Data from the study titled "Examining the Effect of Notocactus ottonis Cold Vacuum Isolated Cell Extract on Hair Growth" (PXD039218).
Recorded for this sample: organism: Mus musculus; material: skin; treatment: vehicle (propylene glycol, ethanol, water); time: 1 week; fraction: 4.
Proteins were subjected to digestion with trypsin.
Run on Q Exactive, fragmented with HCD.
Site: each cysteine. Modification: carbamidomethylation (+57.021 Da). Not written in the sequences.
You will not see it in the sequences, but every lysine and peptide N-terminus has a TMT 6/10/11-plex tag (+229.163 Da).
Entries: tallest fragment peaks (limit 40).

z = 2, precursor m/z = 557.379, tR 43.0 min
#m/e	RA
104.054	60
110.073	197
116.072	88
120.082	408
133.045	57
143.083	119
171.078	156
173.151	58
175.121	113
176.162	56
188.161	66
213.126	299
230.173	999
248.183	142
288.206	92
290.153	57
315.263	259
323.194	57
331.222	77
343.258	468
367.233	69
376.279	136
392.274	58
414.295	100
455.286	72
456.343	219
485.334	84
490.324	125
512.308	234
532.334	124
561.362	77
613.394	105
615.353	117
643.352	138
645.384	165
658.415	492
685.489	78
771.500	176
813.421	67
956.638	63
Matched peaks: 376.279 (y1 +K) | 490.324 (y3 +GG) | 561.362 (y4 +A) | 658.415 (y5 +P) | 771.500 (y6 +L) | 343.258 (b1 +I) | 456.343 (b2 +L) | 315.263 (a1) | 230.173 (tag ion)
Call: ILPAGGK (99%)
PTMs: only the fixed ones; Formula: C46[13C]8H94N10[15N]2O12; Intensity explained: 45%; Backbone bonds with an ion: 5 of 6; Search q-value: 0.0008; From protein: Protein Niban 1 (Niban1, Q3UW53); Position in protein: 118-124; Order taken from the database: none